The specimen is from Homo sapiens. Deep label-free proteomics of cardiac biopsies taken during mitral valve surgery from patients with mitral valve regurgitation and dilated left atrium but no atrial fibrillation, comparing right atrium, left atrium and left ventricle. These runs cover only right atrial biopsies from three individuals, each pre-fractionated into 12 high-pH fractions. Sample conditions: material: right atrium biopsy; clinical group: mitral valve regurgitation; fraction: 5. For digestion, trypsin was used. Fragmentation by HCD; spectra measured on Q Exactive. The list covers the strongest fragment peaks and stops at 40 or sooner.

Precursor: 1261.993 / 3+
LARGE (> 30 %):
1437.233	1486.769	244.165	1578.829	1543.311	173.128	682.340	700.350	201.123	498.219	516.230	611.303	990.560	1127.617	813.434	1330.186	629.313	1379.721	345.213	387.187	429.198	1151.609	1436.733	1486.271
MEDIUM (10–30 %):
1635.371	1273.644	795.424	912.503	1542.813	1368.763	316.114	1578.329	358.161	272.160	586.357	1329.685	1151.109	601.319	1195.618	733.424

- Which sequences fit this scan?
  SLADELALVDVLEDKLKGEMMDLQHGSLFLQTPK, secure, 99%

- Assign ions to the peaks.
  y_2+ 244.165; y_3+ 345.213; y_5+ 586.357; y_6+ 733.424; y_9+ 990.560; y_10+ 1127.617; y_12+ 1368.763; y_23++ 1329.685; y_25++ 1436.733; y_26++ 1486.271; y_27++ 1542.813; y_28++ 1578.329; b_2+ 201.123; b_3+ 272.160; b_4+ 387.187; b_5+ 516.230; b_6+ 629.313; b_7+ 700.350; b_8+ 813.434; b_9+ 912.503; b_5-H2O+ 498.219; b_6-H2O+ 611.303; b_7-H2O+ 682.340; b_8-H2O+ 795.424; a_2+ 173.128; a_6+ 601.319; ADE internal 316.114; DEL internal 358.161; LADE internal 429.198; y_23++ M+1 1330.186; y_25++ M+1 1437.233; y_26++ M+1 1486.769; y_27++ M+1 1543.311; y_28++ M+1 1578.829

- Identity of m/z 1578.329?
  The ion y_28++ gives the peak at m/z 1578.329; it corresponds to the last 28 residues (ALVDVLEDKLKGEMMDLQHGSLFLQTPK), charge 2+.